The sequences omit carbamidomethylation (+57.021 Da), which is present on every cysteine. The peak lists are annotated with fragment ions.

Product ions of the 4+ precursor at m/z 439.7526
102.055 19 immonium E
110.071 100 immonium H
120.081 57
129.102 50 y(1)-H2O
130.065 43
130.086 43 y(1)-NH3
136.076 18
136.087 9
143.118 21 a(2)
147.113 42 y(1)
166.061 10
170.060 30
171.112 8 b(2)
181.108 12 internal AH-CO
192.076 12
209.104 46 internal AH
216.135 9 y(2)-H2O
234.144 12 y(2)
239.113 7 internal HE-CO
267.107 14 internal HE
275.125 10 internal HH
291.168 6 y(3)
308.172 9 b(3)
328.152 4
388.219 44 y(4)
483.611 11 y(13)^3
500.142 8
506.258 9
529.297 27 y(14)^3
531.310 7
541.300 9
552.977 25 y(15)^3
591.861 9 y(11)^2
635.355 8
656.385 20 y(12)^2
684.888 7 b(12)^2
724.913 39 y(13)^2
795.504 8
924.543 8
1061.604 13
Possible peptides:
  VAHHEGLIRLIEPGSK - secure, 99%
Modifications: none
Elemental formula: C78H130N24O22
Monoisotopic mass: 1754.9792 Da
Error: +1.2 ppm
Share of listed intensity explained: 70%
Bond coverage: 9 of 15
Protein match: Switch-associated protein 70 (SWAP70, Q9UH65)
Protein's organism: Homo sapiens
Neutral mass: 1754.981 Da
Order not fixed by the main ion series: G6-E12

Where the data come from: The sample comes from Homo sapiens. Sample conditions: method: Q Exactive, LC-MS/MS. The protein sample was treated with trypsin for digestion. For these spectra the fragmentation method was HCD.